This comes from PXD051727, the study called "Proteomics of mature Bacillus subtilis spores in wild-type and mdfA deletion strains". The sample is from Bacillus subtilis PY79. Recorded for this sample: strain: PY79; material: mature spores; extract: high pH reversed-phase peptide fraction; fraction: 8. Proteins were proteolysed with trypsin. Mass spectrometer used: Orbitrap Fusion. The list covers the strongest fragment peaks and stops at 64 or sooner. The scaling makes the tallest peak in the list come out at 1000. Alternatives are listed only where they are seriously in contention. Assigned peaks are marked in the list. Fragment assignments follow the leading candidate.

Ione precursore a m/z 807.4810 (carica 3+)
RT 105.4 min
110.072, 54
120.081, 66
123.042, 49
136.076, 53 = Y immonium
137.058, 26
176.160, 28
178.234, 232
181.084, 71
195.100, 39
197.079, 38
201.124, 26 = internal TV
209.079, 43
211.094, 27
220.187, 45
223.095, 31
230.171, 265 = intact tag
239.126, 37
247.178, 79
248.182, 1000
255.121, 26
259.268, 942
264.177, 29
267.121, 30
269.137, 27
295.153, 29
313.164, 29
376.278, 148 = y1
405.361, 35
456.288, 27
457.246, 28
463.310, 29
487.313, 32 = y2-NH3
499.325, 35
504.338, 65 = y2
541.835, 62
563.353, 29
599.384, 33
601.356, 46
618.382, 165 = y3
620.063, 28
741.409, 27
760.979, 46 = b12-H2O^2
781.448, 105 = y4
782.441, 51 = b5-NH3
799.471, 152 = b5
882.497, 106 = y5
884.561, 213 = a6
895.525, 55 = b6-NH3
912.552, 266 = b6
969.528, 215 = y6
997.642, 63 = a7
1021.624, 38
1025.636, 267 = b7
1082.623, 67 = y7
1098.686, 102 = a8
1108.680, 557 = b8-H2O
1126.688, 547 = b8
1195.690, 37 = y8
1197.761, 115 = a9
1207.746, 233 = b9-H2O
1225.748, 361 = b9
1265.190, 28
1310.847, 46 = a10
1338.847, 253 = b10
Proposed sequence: [+229.1629]-RNELGILTVLLSTYNQK[+229.1629]
P(correct): 99%
Modified residues: a TMT 6/10/11-plex tag on the N-terminus and a TMT 6/10/11-plex tag on K17
Elemental formula: C103[13C]8H188N26[15N]2O31
Calculated mass: 2419.4204 Da
Error: +0.3 ppm
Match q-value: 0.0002
Stretches of unproven order: R1-G5